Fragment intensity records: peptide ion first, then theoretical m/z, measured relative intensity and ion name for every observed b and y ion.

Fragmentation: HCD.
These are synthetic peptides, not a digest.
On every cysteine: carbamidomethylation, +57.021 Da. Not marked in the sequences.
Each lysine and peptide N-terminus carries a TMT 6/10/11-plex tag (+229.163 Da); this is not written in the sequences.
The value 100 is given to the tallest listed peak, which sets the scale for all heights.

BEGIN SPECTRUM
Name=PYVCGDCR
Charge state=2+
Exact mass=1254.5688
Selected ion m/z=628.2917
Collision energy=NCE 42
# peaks
[175.119,35%] [y1]
[335.150,100%] [y2]
[490.286,23%] [b2]
[589.355,17%] [b3]
[667.229,6%] [y5]
[749.385,4%] [b4]
[766.297,5%] [y6]
[806.407,3%] [b5]
[921.434,15%] [b6]
END SPECTRUM

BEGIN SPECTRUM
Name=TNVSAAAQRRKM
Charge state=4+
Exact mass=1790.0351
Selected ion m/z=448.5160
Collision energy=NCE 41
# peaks
[331.218,21%] [b1]
[332.212,4%] [y3^2]
[363.889,2%] [y7^3]
[387.568,4%] [y8^3]
[416.578,5%] [y9^3]
[445.261,100%] [b2]
[449.601,3%] [y10^3]
[487.615,3%] [y11^3]
[507.316,8%] [y2]
[509.811,6%] [y6^2]
[544.329,19%] [b3]
[545.329,19%] [y7^2]
[580.848,17%] [y8^2]
[624.364,28%] [y9^2]
[631.361,8%] [b4]
[673.898,4%] [y10^2]
[702.398,4%] [b5]
[730.919,7%] [y11^2]
[773.435,2%] [b6]
END SPECTRUM

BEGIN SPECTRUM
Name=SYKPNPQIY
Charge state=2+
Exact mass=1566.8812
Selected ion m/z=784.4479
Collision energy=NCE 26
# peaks
[295.165,1%] [y2]
[317.202,3%] [b1]
[480.266,2%] [b2]
[520.277,10%] [y4]
[524.813,18%] [b5^2]
[573.340,4%] [b6^2]
[637.369,94%] [b7^2]
[693.911,100%] [b8^2]
[731.372,7%] [y6]
[837.523,15%] [b3]
[1048.619,20%] [b5]
[1088.630,2%] [y7]
[1251.693,3%] [y8]
[1273.730,2%] [b7]
END SPECTRUM

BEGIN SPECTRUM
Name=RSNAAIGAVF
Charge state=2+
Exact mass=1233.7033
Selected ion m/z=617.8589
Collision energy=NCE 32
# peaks
[166.086,9%] [y1]
[265.155,10%] [y2]
[365.214,8%] [b5^2]
[386.271,1%] [b1]
[421.756,10%] [b6^2]
[450.267,46%] [b7^2]
[485.785,100%] [b8^2]
[535.319,36%] [b9^2]
[658.383,2%] [b4]
[729.421,7%] [b5]
[842.505,4%] [b6]
[899.526,7%] [b7]
[970.563,21%] [b8]
[1069.632,3%] [b9]
END SPECTRUM

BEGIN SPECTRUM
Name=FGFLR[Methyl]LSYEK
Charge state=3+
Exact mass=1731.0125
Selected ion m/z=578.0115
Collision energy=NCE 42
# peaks
[253.163,11%] [y2^2]
[376.276,79%] [y1]
[377.239,37%] [b1]
[432.768,15%] [b5^2]
[434.260,36%] [b2]
[505.318,55%] [y2]
[581.328,100%] [b3]
[668.382,39%] [y3]
[678.398,15%] [y9^2]
[694.413,47%] [b4]
[755.414,77%] [y4]
[868.498,39%] [y5]
END SPECTRUM

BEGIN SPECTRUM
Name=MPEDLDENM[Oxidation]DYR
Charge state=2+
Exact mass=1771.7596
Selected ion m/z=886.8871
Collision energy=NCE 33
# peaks
[175.119,11%] [y1]
[338.182,100%] [y2]
[361.211,72%] [b1]
[453.209,3%] [y3]
[458.263,1%] [b2]
[587.306,6%] [b3]
[702.333,25%] [b4]
[706.785,2%] [y11^2]
[714.288,3%] [y5]
[815.417,4%] [b5]
[843.330,7%] [y6]
[930.444,18%] [b6]
[1059.487,5%] [b7]
[1071.441,5%] [y8]
[1173.530,3%] [b8]
[1186.468,1%] [y9]
[1412.563,8%] [y11]
[1435.592,4%] [b10]
END SPECTRUM

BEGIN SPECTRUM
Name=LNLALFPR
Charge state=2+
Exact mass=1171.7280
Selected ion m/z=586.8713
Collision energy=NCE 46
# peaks
[175.119,28%] [y1]
[272.172,32%] [y2]
[302.184,4%] [y5^2]
[343.254,24%] [b1]
[419.240,9%] [y3]
[457.297,64%] [b2]
[532.324,7%] [y4]
[570.381,74%] [b3]
[603.361,8%] [y5]
[641.418,100%] [b4]
[716.445,6%] [y6]
[754.502,24%] [b5]
[830.488,10%] [y7]
[901.571,2%] [b6]
END SPECTRUM

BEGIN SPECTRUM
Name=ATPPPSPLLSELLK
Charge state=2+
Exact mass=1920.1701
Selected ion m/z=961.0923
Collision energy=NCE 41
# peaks
[301.207,100%] [b1]
[376.276,69%] [y1]
[402.255,91%] [b2]
[489.360,36%] [y2]
[499.308,5%] [b3]
[571.373,5%] [y8^2]
[596.361,2%] [b4]
[602.444,33%] [y3]
[663.416,3%] [y10^2]
[711.942,42%] [y11^2]
[731.486,16%] [y4]
[760.469,6%] [y12^2]
[780.445,9%] [b6]
[818.518,41%] [y5]
[931.603,21%] [y6]
[990.582,2%] [b8]
[1044.687,5%] [y7]
[1141.739,26%] [y8]
[1228.771,8%] [y9]
[1319.741,1%] [b11]
[1325.824,17%] [y10]
[1422.877,16%] [y11]
[1519.930,8%] [y12]
END SPECTRUM

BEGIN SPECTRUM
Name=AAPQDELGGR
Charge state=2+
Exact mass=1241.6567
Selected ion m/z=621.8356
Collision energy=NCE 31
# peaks
[175.119,17%] [y1]
[289.162,2%] [y3]
[301.207,40%] [b1]
[372.244,76%] [b2]
[402.246,40%] [y4]
[436.217,5%] [y8^2]
[531.289,100%] [y5]
[597.356,13%] [b4]
[646.315,4%] [y6]
[712.383,88%] [b5]
[774.374,4%] [y7]
[841.425,51%] [b6]
[871.427,68%] [y8]
[942.464,33%] [y9]
[954.509,21%] [b7]
[1011.531,8%] [b8]
[1068.552,15%] [b9]
END SPECTRUM